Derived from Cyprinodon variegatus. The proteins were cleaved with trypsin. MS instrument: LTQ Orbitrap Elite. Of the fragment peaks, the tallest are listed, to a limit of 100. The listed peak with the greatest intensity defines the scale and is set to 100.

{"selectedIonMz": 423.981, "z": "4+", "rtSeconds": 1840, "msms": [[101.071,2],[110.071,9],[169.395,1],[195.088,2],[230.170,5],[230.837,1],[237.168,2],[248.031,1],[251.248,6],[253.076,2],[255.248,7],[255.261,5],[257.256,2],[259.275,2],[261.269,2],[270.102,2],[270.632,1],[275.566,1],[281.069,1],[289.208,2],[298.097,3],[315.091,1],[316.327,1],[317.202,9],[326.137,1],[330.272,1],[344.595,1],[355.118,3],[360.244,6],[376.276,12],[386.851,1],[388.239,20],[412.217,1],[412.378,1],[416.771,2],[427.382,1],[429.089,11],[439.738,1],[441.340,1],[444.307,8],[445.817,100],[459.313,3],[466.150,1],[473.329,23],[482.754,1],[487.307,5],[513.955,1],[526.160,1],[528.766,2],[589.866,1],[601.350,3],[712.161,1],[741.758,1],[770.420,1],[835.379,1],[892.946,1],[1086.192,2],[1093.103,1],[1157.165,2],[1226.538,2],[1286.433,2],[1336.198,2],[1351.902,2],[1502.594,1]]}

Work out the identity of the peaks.
101.071 (Imm-Q), 110.071 (Imm-H), 230.170 (intact tag), 237.168 (y2(2+)), 289.208 (a1), 317.202 (b1), 355.118 (internal GHC(+57.02)), 360.244 (a2), 376.276 (y1), 388.239 (b2), 459.313 (a3), 473.329 (y2), 482.754 (y6(2+)), 487.307 (b3), 601.350 (b4), 770.420 (y4)

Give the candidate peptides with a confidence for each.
{"(+229.16)-SAVNQGHC(+57.02)HPK(+229.16)": "secure, 99%"}

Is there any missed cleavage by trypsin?
None were missed.

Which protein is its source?
Ornithine aminotransferase (A0A3Q2EC45), residues 83 to 93.